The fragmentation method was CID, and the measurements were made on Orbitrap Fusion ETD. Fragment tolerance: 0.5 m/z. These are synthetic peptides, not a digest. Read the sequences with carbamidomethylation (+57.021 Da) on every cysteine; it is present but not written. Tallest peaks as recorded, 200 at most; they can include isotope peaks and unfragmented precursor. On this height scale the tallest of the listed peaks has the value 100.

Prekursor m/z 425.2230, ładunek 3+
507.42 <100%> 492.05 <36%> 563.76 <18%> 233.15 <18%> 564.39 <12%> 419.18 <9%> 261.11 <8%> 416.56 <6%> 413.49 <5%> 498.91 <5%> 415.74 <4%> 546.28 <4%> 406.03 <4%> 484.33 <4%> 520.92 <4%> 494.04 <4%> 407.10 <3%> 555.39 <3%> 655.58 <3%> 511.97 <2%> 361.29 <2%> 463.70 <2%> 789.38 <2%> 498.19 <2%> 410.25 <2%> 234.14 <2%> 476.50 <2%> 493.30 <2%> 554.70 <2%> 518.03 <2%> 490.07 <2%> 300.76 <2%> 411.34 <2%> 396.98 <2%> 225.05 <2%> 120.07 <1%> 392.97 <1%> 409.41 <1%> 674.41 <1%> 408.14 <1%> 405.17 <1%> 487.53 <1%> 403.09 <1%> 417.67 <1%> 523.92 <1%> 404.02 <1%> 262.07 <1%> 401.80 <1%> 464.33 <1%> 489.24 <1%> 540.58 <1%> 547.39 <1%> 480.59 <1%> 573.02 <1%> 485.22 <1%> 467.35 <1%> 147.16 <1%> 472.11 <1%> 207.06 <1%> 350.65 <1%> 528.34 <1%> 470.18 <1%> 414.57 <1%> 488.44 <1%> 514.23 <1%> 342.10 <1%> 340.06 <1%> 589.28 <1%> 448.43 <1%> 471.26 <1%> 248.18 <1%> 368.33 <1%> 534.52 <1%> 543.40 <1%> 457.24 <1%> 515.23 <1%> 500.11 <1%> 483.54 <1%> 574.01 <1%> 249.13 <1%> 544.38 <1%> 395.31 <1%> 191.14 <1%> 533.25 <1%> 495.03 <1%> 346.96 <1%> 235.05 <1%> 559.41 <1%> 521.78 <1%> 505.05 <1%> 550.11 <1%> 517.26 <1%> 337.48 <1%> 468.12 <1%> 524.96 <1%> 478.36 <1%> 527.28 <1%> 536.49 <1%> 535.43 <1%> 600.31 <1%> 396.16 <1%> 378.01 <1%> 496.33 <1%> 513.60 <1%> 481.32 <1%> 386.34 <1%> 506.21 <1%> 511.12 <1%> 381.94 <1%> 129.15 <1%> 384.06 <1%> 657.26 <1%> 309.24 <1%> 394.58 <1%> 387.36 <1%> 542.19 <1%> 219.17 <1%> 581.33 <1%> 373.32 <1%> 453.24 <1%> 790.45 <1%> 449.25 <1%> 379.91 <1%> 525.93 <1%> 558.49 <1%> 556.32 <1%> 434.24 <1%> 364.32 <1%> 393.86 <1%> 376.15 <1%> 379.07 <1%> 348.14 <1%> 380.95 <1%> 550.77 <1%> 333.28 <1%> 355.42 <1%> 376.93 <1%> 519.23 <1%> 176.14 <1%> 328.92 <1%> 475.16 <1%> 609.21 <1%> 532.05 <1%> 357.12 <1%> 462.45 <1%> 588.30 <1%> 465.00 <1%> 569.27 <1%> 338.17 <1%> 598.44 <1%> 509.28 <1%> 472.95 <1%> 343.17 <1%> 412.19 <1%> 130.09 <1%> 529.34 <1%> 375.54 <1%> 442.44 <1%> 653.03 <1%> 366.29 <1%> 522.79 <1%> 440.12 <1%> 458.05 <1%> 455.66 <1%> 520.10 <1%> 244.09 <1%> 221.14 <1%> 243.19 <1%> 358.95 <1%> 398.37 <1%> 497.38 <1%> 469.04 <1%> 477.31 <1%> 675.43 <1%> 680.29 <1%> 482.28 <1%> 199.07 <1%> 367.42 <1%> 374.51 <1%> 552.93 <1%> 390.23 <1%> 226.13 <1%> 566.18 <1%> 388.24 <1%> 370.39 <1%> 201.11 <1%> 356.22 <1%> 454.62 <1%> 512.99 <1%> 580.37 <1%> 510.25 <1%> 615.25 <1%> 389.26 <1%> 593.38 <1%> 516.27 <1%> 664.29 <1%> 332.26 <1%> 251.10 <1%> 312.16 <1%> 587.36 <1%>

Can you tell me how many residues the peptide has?
Length: 11 residues.

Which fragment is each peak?
507.42: y9 2+
563.76: y10 2+
233.15: a2
564.39: b10 2+
419.18: p-H2O 3+
261.11: b2
546.28: y5
361.29: y3
463.70: y8 2+
789.38: y7
498.19: y9-H2O 2+
547.39: y5 iso1
790.45: y7 iso1

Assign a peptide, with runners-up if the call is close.
#1 FLSHDQGQLTK, 0.99